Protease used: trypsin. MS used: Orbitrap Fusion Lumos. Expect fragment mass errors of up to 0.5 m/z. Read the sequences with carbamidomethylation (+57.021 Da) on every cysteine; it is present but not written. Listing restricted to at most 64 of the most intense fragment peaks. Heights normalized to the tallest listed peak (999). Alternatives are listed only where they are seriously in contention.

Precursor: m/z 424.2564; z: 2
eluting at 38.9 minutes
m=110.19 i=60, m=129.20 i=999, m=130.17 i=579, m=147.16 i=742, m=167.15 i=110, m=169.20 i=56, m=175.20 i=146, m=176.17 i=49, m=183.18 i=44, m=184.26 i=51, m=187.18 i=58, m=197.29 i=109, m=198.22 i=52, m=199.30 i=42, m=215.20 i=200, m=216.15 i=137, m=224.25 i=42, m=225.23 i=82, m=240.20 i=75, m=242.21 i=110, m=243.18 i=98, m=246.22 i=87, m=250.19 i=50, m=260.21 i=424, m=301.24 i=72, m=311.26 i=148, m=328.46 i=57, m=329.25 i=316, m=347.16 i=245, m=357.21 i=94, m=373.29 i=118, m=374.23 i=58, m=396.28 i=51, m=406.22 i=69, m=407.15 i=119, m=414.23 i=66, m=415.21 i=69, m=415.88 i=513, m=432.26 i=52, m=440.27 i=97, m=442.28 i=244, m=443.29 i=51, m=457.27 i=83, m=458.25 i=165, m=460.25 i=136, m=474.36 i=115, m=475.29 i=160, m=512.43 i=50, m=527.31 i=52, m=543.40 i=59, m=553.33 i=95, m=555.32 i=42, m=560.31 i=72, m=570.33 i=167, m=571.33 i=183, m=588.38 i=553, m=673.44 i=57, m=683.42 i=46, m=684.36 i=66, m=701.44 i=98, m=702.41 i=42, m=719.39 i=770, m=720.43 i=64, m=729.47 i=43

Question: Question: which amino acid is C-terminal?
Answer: K = lysine.

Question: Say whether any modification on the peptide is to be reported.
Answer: None to report.

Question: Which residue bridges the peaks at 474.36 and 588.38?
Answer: The residue mass of asparagine (N) is 114.04, which matches the gap of 114.02.

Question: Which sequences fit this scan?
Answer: {"KMNTLLK": 0.99}

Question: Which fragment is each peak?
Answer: y1+ at 147.16, y3+ at 373.29, y4+ at 474.36, y5+ at 588.38, y6+ at 719.39, b3+ at 374.23, b4+ at 475.29, b6+ at 701.44, y1-H2O+ at 129.20, b3-NH3+ at 357.21, b4-H2O+ at 457.27, b4-NH3+ at 458.25, b5-H2O+ at 570.33, b6-H2O+ at 683.42, b6-NH3+ at 684.36, a5+ at 560.31, a6+ at 673.44, y2-H2O+ or b2-H2O+ at 242.21, y2+ or b2+ at 260.21, b5-NH3+ or y5-NH3+ at 571.33, y6+ isotope at 720.43

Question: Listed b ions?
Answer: b3, b4 and b6.